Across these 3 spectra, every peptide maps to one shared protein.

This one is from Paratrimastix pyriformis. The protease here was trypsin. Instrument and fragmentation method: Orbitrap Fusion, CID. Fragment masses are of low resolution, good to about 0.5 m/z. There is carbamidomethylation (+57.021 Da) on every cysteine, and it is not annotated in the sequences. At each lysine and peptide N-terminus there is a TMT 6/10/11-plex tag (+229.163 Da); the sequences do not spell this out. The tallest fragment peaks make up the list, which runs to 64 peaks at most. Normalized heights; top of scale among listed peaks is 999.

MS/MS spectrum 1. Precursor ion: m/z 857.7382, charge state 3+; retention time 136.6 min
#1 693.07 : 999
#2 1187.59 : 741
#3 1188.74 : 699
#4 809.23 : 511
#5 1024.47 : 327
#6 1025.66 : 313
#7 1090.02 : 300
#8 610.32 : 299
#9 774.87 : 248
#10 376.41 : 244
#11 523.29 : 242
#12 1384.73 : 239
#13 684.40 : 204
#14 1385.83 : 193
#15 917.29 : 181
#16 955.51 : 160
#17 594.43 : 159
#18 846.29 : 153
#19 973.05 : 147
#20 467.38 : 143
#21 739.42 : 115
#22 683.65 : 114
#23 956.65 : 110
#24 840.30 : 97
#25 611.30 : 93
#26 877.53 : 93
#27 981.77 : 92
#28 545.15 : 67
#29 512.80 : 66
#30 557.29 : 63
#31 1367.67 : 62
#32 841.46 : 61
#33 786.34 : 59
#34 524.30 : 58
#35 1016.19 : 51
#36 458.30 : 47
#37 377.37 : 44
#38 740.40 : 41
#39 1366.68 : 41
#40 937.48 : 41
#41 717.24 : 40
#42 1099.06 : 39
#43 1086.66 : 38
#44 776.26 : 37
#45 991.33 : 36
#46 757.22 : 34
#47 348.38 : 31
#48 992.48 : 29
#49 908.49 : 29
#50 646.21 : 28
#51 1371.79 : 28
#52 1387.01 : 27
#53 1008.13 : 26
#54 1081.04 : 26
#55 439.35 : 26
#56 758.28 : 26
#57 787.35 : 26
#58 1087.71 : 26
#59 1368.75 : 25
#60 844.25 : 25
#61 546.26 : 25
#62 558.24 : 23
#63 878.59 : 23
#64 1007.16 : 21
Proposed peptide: IDVCCFYPSNMDTESFK 99%
Explained peaks: 693.07 (y10(2+)), 1187.59 (b7), 1188.74 (b7 isotope), 809.23 (b11(2+)), 1024.47 (b6), 610.32 (y3), 774.87 (y11(2+)), 376.41 (y1), 523.29 (y2), 1384.73 (y10), 1385.83 (y10 isotope), 917.29 (b13(2+)), 955.51 (y6), 594.43 (b7(2+)), 739.42 (y4), 956.65 (y6 isotope), 840.30 (y5), 611.30 (y3 isotope), 877.53 (b5), 981.77 (b14(2+)), 557.29 (b3), 1367.67 (y10-NH3), 841.46 (y5 isotope), 524.30 (y2 isotope), 458.30 (b2), 377.37 (y1 isotope), 740.40 (y4 isotope), 1366.68 (y10-H2O), 937.48 (y6-H2O), 717.24 (b4), 1086.66 (y7), 1371.79 (b9), 1008.13 (y14(2+)), 1087.71 (y7 isotope), 1368.75 (y10-NH3 isotope), 558.24 (b3 isotope), 878.59 (b5 isotope)

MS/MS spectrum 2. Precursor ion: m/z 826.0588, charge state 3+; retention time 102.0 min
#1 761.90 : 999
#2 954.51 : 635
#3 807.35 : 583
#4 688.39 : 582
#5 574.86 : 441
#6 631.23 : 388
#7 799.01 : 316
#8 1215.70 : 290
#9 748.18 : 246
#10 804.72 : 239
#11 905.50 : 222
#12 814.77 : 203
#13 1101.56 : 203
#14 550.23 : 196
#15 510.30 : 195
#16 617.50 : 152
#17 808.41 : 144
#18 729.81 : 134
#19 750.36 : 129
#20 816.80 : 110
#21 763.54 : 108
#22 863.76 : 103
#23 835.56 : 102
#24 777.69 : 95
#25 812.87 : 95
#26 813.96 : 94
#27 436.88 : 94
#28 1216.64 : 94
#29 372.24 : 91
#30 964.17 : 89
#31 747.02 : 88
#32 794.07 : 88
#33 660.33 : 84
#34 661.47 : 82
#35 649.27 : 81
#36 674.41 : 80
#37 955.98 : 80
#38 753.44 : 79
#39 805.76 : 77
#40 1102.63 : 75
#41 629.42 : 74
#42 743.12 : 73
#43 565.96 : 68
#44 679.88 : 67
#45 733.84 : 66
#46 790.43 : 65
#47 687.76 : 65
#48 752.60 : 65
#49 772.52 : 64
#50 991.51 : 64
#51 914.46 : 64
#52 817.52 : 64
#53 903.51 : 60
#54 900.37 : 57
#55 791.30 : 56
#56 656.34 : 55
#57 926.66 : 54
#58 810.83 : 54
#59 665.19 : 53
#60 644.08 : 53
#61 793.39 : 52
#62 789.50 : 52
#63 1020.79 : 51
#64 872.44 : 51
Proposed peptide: VYHNEM[+15.9949]ELNFFGTVNTCR 99%
Explained peaks: 761.90 (b10(2+)), 954.51 (y8), 807.35 (y7), 688.39 (b9(2+)), 574.86 (b7(2+)), 631.23 (b8(2+)), 1215.70 (y10), 905.50 (b13-H2O(2+)), 1101.56 (y9), 550.23 (y4), 510.30 (b6(2+)), 808.41 (y7 isotope), 729.81 (y12(2+)), 750.36 (y6), 835.56 (b11(2+)), 436.88 (b5(2+)), 1216.64 (y10 isotope), 372.24 (b4(2+)), 964.17 (b14(2+)), 794.07 (y13-H2O(2+)), 649.27 (y5), 1102.63 (y9 isotope), 629.42 (b3), 790.43 (y7-NH3), 991.51 (a6), 914.46 (b13(2+)), 872.44 (b5)

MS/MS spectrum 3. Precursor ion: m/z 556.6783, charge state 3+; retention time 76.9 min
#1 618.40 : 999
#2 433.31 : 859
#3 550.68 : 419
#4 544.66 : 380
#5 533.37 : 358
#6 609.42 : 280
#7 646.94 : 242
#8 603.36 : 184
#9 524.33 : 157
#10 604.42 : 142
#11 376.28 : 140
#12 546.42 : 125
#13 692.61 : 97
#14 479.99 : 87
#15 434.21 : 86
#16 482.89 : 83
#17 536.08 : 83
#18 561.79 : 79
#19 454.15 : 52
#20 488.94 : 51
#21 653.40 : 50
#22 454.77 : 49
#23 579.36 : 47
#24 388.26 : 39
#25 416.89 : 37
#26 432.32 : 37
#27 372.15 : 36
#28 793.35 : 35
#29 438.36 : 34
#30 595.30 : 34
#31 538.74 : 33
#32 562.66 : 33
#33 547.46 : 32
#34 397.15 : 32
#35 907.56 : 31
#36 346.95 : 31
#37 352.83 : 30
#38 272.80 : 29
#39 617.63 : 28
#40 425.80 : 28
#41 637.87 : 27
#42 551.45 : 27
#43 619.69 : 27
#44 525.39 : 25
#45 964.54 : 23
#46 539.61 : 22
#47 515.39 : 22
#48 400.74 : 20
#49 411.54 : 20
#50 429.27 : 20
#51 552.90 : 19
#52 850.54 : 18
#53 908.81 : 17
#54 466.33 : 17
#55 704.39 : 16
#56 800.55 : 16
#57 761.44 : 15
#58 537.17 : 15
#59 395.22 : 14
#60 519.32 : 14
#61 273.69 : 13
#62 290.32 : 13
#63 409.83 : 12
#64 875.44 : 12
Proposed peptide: HVLITGGGTGLGK 99%
Explained peaks: 618.40 (b11(2+)), 433.31 (y2), 550.68 (precursor-H2O(3+)), 533.37 (b9(2+)), 609.42 (b11-H2O(2+)), 646.94 (b12(2+)), 603.36 (y4), 524.33 (b9-H2O(2+)), 376.28 (y1), 546.42 (y3), 692.61 (b4), 479.99 (y9-H2O(2+)), 434.21 (y2 isotope), 482.89 (b8(2+)), 561.79 (b10(2+)), 488.94 (y9(2+)), 579.36 (b3), 547.46 (y3 isotope), 907.56 (b7), 352.83 (y5(2+)), 425.80 (b6(2+)), 964.54 (b8), 850.54 (b6), 466.33 (b2), 761.44 (y6)

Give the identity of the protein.
3-ketodihydrosphingosine reductase (PAPYR_7502, A0ABQ8UCV7).

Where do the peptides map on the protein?
HVLITGGGTGLGK (151-163), VYHNEMELNFFGTVNTCR (258-275), IDVCCFYPSNMDTESFK (339-355).

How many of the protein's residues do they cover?
Together they cover 48 out of 477 residues (10%).